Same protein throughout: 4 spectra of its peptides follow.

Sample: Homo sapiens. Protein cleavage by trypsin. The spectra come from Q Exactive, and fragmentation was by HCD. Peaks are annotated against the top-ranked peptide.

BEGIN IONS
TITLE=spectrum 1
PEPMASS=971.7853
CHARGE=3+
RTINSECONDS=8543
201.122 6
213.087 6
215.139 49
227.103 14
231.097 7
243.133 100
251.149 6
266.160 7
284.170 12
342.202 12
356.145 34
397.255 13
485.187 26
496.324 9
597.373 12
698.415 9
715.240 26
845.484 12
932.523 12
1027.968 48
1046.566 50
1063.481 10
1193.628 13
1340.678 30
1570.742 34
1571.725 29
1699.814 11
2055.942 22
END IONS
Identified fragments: 284.170 y2 +HK | 397.255 y3 +L | 496.324 y4 +V | 597.373 y5 +T | 698.415 y6 +T | 845.484 y7 +F | 932.523 y8 +S | 1046.566 y9 +N | 1193.628 y10 +F | 1340.678 y11 +F | 1570.742 y13 +N[Deamidated]D | 1699.814 y14 +E | 1027.968 y17(2+) +PEE | 1063.481 y18(2+) +A | 243.133 b2 +IE | 342.202 b3 +V | 266.160 y2-H2O | 215.139 a2 | 201.122 int(TV) | 213.087 int(TE-H2O) | 227.103 int(PE) | 231.097 int(TE) | 251.149 int(LH) | 356.145 int(PEE) | 485.187 int(PEEE) | 715.240 int(PEEEN[Deamidated]D)
Candidate peptides: {"IEVSTEEAPEEEN[Deamidated]DFFNSFTTVLHK": "very likely, 95%"}

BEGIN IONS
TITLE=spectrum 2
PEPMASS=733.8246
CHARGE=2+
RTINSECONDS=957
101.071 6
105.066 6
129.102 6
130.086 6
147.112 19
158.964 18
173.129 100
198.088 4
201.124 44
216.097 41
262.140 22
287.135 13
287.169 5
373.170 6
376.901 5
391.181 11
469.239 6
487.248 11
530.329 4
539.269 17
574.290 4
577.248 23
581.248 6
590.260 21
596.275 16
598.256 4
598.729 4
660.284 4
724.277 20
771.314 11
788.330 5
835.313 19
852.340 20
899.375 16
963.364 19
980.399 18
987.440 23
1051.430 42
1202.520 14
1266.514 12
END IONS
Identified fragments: 147.112 y1 +K | 262.140 y2 +D | 391.181 y3 +E | 577.248 y5 +GE | 724.277 y6 +M[Oxidation] | 852.340 y7 +Q | 980.399 y8 +Q | 1051.430 y9 +A | 590.260 y10(2+) +Q | 1266.514 y11 +S | 201.124 b2 +SL | 487.248 b5 +SQA | 129.102 y1-H2O | 130.086 y1-NH3 | 373.170 y3-H2O | 660.284 y6-CH4SO | 835.313 y7-NH3 | 963.364 y8-NH3 | 987.440 y9-CH4SO | 581.248 y10-H2O(2+) | 1202.520 y11-CH4SO | 469.239 b5-H2O | 173.129 a2 | 198.088 int(SQ-H2O) | 216.097 int(SQ) | 287.135 int(SQA) | 101.071 imm. Q
Candidate peptides: {"SLSQAQQM[Oxidation]GEEDK": "near certain, 99%"}

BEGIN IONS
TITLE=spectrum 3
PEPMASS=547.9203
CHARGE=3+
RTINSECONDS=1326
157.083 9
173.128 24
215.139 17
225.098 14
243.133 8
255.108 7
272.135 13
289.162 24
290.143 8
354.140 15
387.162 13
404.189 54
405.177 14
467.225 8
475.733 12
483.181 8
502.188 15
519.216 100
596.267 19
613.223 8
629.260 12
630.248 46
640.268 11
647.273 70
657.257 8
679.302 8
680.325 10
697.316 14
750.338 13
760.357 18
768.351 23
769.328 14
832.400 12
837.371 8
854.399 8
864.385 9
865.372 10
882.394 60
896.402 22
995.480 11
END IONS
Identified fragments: 289.162 y2 +RN | 404.189 y3 +D | 519.216 y4 +D | 647.273 y5 +Q | 760.357 y6 +L | 243.133 b2 +IE | 467.225 b4 +SH | 596.267 b5 +E | 697.316 b6 +T | 768.351 b7 +A | 882.394 b8 +N | 995.480 b9 +L | 272.135 y2-NH3 | 387.162 y3-NH3 | 502.188 y4-NH3 | 629.260 y5-H2O | 630.248 y5-NH3 | 679.302 b6-H2O | 750.338 b7-H2O | 864.385 b8-H2O | 865.372 b8-NH3 | 215.139 a2 | 854.399 a8 | 225.098 int(SH) | 354.140 int(ESH) | 483.181 int(ESHE)
Candidate peptides: {"IESHETANLQDDRN": "near certain, 99%"}

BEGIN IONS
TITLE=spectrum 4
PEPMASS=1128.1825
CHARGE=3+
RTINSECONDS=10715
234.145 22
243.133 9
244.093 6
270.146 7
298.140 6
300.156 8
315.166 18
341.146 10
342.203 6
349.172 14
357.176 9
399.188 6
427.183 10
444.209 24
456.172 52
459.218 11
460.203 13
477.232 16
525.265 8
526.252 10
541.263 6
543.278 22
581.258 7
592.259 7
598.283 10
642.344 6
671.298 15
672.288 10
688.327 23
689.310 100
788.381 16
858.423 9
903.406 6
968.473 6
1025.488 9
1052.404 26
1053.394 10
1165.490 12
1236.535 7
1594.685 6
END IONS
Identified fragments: 234.145 y2 +SK | 349.172 y3 +N[Deamidated] | 477.232 y4 +Q | 592.259 y5 +D | 689.310 y6 +P | 788.381 y7 +V | 903.406 y8 +D | 1052.404 y9 +C[Methylthio] | 1165.490 y10 +I | 1236.535 y11 +A | 315.166 b3 +SNL | 444.209 b4 +E | 543.278 b5 +V | 642.344 b6 +V | 858.423 b8 +DT | 459.218 y4-H2O | 460.203 y4-NH3 | 671.298 y6-H2O | 672.288 y6-NH3 | 298.140 b3-NH3 | 427.183 b4-NH3 | 525.265 b5-H2O | 526.252 b5-NH3 | 243.133 int(LE) | 244.093 int(EN) | 341.146 int(PDQ) | 342.203 int(LEV) | 357.176 int(NLE) | 456.172 int(PDQN[Deamidated]) | 541.263 int(PESNI)
Candidate peptides: {"SNLEVVDTSTFGPESNILENAIC[Methylthio]DVPDQN[Deamidated]SK": "near certain, 98%"}

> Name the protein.
PHD finger protein 3 (PHF3, Q92576).